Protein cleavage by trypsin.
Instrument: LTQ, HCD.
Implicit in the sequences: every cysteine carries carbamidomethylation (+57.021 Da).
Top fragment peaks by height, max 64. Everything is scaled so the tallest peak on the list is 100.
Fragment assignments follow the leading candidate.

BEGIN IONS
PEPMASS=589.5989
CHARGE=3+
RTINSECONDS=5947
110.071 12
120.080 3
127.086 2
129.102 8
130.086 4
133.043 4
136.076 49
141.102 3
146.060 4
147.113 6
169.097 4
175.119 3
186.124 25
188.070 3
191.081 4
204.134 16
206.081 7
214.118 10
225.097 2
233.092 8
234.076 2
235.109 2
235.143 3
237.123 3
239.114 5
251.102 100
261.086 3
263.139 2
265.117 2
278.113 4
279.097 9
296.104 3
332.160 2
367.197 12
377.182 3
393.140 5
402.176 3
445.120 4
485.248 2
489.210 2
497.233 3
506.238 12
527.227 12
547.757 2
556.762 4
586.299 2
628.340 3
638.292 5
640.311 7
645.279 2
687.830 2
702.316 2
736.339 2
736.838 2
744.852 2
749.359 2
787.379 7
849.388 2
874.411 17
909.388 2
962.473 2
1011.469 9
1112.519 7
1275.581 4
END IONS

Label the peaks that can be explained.
y1 +K at 147.113 | y2 +G at 204.134 | y3 +Y at 367.197 | y4 +C at 527.227 | y5 +L at 640.311 | y6 +F at 787.379 | y7 +S at 874.411 | y8 +H at 1011.469 | y8^2+ at 506.238 | y9 +T at 1112.519 | y9^2+ at 556.762 | y10 +Y at 1275.581 | y10^2+ at 638.292 | y11^2+ +V at 687.830 | y12^2+ +N at 744.852 | b2 +DY at 279.097 | b3 +N at 393.140 | y1-H2O at 129.102 | y1-NH3 at 130.086 | y2-H2O at 186.124 | y8-H2O^2+ at 497.233 | y9-H2O^2+ at 547.757 | y12-NH3^2+ at 736.339 | b2-H2O at 261.086 | a2 at 251.102 | int NV at 214.118 | int HS at 225.097 | int SF at 235.109 | int VY-CO at 235.143 | int YT-CO at 237.123 | int TH at 239.114 | int VY at 263.139 | int YT at 265.117 | int YN at 278.113 | int YNV at 377.182 | int YTH at 402.176 | int HSFL at 485.248 | int YTHS at 489.210 | immonium H at 110.071 | immonium F at 120.080 | immonium C(cam) at 133.043 | immonium Y at 136.076 | y12-NH3^2+ M+1 at 736.838

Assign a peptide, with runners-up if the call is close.
DYNVYTHSFLCYGK, almost certain, 99%

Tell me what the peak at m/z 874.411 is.
Ion: y7. m/z: 874.411. Corresponds to the last 7 residues (SFLCYGK), charge 1+.

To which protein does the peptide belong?
Ectonucleoside triphosphate diphosphohydrolase 1 (ENTPD1, P49961), residues 245 to 258.

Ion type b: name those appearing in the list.
b2 and b3.

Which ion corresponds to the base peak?
m/z 251.102 corresponds to a2, i.e. the first 2 residues (DY), charge 1+, minus CO.